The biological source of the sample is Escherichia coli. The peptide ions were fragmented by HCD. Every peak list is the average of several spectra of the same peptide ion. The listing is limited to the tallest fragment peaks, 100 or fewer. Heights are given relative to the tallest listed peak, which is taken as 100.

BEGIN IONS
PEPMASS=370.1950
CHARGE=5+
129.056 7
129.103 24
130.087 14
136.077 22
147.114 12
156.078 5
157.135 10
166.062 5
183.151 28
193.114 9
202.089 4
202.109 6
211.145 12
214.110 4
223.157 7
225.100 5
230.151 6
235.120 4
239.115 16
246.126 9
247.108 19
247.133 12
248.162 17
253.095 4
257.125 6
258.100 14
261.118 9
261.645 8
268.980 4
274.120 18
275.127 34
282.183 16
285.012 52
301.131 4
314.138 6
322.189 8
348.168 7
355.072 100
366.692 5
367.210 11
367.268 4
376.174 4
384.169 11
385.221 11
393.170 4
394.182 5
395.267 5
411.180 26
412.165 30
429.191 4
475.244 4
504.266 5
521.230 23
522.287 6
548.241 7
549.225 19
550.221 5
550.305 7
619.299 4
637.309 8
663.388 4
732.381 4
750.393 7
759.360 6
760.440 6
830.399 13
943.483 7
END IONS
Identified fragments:
y1-H2O 129.103
y1-NH3 130.087
immonium Y 136.077
y1 147.114
y3 2+ 193.114
y2-H2O 230.151
y2 248.162
y4 2+ 261.645
b2-H2O 274.120
internal PLA 282.183
internal AIH 322.189
y6-H2O 2+ 366.692
y3-H2O 367.210
internal HHT 376.174
y3 385.221
internal PLAI 395.267
b3-H2O 411.180
b3-NH3 412.165
b3 429.191
y4-H2O 504.266
y4 522.287
b4-H2O 548.241
b4-NH3 549.225
b4-NH3 iso1 550.221
y5-H2O 619.299
y5 637.309
y6-H2O 732.381
y6 750.393
b6-NH3 759.360
b7-NH3 830.399
b8-NH3 943.483
Top hit: QYHHPLAIHLDHHTK (prob. 99%)
Modified residues: none | Formula: C84H123N27O21 | Explained intensity: 43% | Backbone bonds with an ion: 7 of 14 | From protein: D-tagatose-1,6-bisphosphate aldolase subunit GatY (gatY, P0C8J6) | Taxon: Escherichia coli